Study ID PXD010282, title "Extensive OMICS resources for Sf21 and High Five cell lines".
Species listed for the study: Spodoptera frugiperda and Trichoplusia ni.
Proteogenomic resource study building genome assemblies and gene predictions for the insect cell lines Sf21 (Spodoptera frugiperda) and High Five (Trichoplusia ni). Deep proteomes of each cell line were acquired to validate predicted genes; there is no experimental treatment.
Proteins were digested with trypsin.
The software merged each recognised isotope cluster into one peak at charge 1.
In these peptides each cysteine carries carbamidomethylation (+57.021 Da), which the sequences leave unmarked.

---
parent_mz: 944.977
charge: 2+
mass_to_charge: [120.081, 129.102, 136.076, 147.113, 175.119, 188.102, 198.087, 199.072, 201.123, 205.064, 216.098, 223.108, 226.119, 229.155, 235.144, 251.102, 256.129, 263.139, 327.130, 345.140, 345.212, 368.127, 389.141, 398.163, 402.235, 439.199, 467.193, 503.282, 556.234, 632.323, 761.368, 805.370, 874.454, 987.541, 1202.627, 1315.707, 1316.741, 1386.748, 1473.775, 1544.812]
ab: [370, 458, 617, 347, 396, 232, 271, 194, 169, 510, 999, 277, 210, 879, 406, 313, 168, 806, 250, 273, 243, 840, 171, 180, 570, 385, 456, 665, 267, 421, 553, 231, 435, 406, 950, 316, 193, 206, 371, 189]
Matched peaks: y1 +K at 147.113, y3 +PT at 345.212, y4 +G at 402.235, y5 +T at 503.282, y6 +E at 632.323, y7 +E at 761.368, y8 +I at 874.454, y9 +L at 987.541, y11 +SQ at 1202.627, y12 +L at 1315.707, y13 +A at 1386.748, y14 +S at 1473.775, y15 +A at 1544.812, b2 +NT at 216.098, b3 +E at 345.140, y1-H2O at 129.102, b2-H2O at 198.087, b2-NH3 at 199.072, b3-H2O at 327.130, b4-H2O at 398.163, b6-H2O at 556.234, a2 at 188.102, internal LS at 201.123, internal TGP at 256.129
Suggested sequence: NTEASALSQLIEETGPTK
Estimated probability: 0.99
Mods: none
Chemical formula: C79H133N21O32
Matched intensity: 56%
Backbone bonds with an ion: 14 of 17
Source protein: Protein outspread isoform X5 (LOC118266911, A0A9R0D0Z1)
Location: 1850-1867
Protein's organism: Spodoptera frugiperda
Measured neutral mass: 1887.939 Da
Order not fixed by the main ion series: N1-T2, S8-Q9, P16-T17